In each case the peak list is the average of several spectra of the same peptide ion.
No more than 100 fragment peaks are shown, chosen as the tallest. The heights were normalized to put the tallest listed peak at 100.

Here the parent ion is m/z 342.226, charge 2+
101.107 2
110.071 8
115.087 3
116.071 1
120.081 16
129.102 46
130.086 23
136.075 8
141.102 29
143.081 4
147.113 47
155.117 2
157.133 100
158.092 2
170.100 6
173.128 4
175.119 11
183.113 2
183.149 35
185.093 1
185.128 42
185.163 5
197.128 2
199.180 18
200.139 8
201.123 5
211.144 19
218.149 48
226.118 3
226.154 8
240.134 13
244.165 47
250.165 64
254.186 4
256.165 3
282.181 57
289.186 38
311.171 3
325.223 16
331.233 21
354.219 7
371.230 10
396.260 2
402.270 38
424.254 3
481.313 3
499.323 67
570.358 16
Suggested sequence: LAPIAAK
Reliability: 0.50
Next best: IAPAIAK - 0.40
The fragments do not clearly separate these candidates.
Peak assignments, taking the likeliest candidate:
  101.11 imm K
  115.09 internal-AA-CO
  129.10 y1-H2O+
  130.09 y1-NH3+
  143.08 internal-AA
  147.11 y1+
  157.13 a2+
  183.15 internal-PI-CO
  185.13 b2+
  200.14 y2-H2O+
  201.12 y2-NH3+
  211.14 internal-PI
  218.15 y2+
  250.17 y5++
  254.19 a3+
  256.17 internal-IAA
  282.18 b3+
  289.19 y3+
  402.27 y4+
  499.32 y5+
  570.36 y6+

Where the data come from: The sample was taken from Escherichia coli. Dissociation method: HCD.